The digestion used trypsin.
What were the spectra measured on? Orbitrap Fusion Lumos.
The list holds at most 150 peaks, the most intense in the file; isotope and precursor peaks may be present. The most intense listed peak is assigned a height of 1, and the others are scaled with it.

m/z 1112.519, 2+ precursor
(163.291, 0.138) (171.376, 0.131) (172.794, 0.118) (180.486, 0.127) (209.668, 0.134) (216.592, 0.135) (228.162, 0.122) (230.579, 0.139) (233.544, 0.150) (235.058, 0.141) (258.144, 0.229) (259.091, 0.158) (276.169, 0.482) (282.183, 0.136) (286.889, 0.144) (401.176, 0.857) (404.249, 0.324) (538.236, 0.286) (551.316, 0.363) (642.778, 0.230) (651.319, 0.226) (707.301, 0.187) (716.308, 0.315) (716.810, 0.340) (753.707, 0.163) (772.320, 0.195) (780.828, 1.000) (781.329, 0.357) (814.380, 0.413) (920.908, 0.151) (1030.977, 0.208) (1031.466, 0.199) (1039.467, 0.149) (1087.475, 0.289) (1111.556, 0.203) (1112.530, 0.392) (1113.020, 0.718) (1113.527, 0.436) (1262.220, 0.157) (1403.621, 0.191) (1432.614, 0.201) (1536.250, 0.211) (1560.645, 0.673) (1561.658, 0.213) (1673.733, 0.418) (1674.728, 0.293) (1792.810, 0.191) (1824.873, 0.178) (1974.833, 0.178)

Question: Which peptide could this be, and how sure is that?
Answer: REDHLYSGENTEEIFKEK, probability 0.99

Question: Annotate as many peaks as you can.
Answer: 780.828 = b13++; 401.176 = b3; 1560.645 = b13; 276.169 = internal FK; 1673.733 = b14; 814.380 = b6; 1112.530 = parent++; 551.316 = y4; 781.329 = b13++ 13C; 716.810 = b12++ 13C; 404.249 = y3; 716.308 = b12++; 1674.728 = b14 13C; 1087.475 = b9; 538.236 = b4; 642.778 = b11-H2O++; 258.144 = y2-H2O; 651.319 = b5; 1561.658 = b13 13C; 772.320 = b13-NH3++; 707.301 = b12-H2O++; 259.091 = internal EE; 1039.467 = b17++

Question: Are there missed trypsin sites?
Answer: 2, after R1 and K16.